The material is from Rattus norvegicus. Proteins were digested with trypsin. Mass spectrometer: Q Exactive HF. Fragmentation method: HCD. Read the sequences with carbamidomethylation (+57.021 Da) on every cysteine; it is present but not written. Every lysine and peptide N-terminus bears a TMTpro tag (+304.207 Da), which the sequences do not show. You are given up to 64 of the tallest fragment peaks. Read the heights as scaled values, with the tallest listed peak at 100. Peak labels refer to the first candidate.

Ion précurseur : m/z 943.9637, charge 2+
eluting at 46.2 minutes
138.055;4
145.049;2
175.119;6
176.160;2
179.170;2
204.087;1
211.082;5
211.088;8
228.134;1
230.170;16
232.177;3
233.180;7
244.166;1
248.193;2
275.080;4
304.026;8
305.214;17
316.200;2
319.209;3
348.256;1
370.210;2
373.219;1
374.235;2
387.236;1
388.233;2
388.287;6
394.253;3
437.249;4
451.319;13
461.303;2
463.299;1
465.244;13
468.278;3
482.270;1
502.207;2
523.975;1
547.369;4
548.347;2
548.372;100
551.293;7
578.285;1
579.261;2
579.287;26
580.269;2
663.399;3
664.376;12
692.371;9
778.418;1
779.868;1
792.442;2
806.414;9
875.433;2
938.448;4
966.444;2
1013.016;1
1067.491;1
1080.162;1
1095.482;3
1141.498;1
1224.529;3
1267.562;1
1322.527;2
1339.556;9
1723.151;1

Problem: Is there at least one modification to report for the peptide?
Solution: None to report.

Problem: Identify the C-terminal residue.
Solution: Lysine (K).

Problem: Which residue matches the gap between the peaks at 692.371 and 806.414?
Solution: Between the peaks lies a gap of 114.043, matching asparagine (N), for which the residue mass is 114.043.

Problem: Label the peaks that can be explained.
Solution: 451.319 = y1 +K | 548.372 = y2 +P | 663.399 = y3 +D | 792.442 = y4 +E | 465.244 = b1 +C | 579.287 = b2 +N | 692.371 = b3 +I | 806.414 = b4 +N | 966.444 = b5 +C | 1095.482 = b6 +E | 1224.529 = b7 +E | 1339.556 = b8 +D | 1322.527 = b8-17 | 437.249 = a1 | 551.293 = a2 | 664.376 = a3 | 778.418 = a4 | 938.448 = a5 | 1067.491 = a6 | 228.134 = internal NI | 275.080 = internal NC | 502.207 = internal NINC | 305.214 = intact tag

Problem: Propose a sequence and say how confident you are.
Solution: CNINCEEDPK
Confidence: high